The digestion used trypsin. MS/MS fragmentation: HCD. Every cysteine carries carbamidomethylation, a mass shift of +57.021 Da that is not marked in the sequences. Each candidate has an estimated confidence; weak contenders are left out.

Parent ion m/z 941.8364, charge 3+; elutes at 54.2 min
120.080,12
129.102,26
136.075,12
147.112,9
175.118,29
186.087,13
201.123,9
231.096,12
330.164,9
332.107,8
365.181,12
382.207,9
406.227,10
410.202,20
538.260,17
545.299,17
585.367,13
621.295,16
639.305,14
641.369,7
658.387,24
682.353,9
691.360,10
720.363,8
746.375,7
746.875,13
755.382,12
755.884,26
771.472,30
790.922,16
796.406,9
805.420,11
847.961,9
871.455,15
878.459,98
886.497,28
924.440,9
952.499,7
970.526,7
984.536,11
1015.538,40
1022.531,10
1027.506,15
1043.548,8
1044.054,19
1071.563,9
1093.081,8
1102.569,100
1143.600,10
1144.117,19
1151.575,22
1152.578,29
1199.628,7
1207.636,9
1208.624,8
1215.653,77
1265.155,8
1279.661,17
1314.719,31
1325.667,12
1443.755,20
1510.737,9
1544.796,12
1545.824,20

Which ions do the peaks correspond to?
- y9, 1102.569
- y10, 1215.653
- y8, 1015.538
- y11, 1314.719
- y6, 771.472
- y1, 175.118
- b11 iso1, 1152.578
- y7, 886.497
- y5, 658.387
- b11, 1151.575
- b4, 410.202
- y12, 1443.755
- y18^2+ iso1, 1044.054
- b12, 1279.661
- b5, 538.260
- y4, 545.299
- b6-H2O, 621.295
- b6, 639.305
- AN internal, 186.087
- b14-NH3^2+, 746.875
- b14^2+, 755.382
- TE internal, 231.096
- y13, 1544.796
- b10, 1022.531
- y20^2+, 1143.600
- b13-NH3^2+, 682.353
- y21^2+, 1207.636
- TV internal, 201.123
- b15-NH3^2+, 796.406
- TEV internal, 330.164
- a4, 382.207
- b7-H2O, 720.363
- y19^2+, 1093.081
- y18^2+, 1043.548
- SED internal, 332.107
- y5-NH3, 641.369
- b14-H2O^2+, 746.375

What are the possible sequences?
1. [Gln->pyro-Glu]-QLANQTVGRAEKTEVLSEDLLQIER: 0.99

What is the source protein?
Rho GTPase-activating protein 17 (ARHGAP17, Q68EM7), residues 10 to 34.